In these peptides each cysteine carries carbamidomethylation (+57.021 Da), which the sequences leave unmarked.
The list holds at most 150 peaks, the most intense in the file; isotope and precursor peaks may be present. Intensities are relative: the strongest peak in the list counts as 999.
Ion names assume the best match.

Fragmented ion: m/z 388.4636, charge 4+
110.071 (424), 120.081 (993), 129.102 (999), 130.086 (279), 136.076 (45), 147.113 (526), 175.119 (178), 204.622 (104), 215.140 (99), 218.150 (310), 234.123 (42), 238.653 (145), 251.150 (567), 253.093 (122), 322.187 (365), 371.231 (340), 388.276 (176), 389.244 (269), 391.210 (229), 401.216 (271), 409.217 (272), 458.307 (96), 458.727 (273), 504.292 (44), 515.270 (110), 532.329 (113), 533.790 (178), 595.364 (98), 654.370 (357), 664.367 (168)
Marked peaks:
- y1, 147.113
- y2, 218.150
- y6, 664.367
- y7++, 401.216
- y8++, 458.727
- y9++, 515.270
- b2, 251.150
- b3, 322.187
- b4, 409.217
- y1-H2O, 129.102
- y1-NH3, 130.086
- b4-H2O, 391.210
- b5-H2O, 504.292
- int. DH, 253.093
- Imm-H, 110.071
- Imm-F, 120.081
Top hit: LHASIIDHGFEIAK
Reliability: 99%
Next best: none
Molecular formula: C71H111N19O20 | Monoisotopic mass: 1549.8253 Da | Mass error: +0.0 ppm | Share of listed intensity explained: 73% | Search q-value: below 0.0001 | Protein: Universal stress protein family (PP_2187, Q88KV2) | Residues: 151-164 | Organism: Pseudomonas putida | Order not fixed by the main ion series: L1-H2, G9-I12

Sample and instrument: This one is from Pseudomonas putida KT2440. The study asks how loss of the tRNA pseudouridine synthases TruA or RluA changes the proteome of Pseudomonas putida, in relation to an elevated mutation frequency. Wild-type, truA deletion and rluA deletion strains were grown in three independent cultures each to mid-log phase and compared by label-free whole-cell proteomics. The sample: strain: PaW85 (KT2440 isogenic); material: whole cells; genotype: truA deletion; medium: M9 glucose + casamino acids; time: mid-log phase. Cleaved with trypsin. Acquisition instrument: LTQ Orbitrap XL.